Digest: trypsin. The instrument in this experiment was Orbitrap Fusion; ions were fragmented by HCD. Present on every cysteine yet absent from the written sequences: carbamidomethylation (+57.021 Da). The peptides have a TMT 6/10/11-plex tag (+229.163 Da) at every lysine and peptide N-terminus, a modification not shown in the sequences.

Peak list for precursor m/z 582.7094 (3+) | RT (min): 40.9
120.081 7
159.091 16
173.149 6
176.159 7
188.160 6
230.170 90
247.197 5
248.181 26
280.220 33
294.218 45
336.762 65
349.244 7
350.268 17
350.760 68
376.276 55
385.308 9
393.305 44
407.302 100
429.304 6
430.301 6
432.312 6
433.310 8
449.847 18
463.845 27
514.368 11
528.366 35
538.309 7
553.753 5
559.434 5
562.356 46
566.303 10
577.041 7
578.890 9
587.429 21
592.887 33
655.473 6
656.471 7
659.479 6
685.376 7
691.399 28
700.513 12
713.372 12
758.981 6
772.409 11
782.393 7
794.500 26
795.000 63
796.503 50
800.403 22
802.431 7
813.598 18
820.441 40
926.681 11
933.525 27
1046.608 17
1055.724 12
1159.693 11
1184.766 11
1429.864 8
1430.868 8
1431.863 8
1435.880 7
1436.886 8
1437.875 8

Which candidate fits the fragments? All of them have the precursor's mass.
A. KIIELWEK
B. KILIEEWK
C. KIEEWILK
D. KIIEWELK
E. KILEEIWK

B; KILIEEWK. Matched b and y ions: 13 for A, 19 for B, 7 for C, 10 for D and 13 for E.

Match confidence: high, 99%
Labelled peaks: 376.276 y1, 562.356 y2, 691.399 y3, 820.441 y4, 933.525 y5, 1046.608 y6, 1159.693 y7, 587.429 b1, 294.218 b1^2, 700.513 b2, 350.760 b2^2, 813.598 b3, 407.302 b3^2, 926.681 b4, 463.845 b4^2, 1055.724 b5, 528.366 b5^2, 1184.766 b6, 592.887 b6^2, 802.431 y4-H2O, 559.434 a1, 159.091 imm W, 230.170 whole tag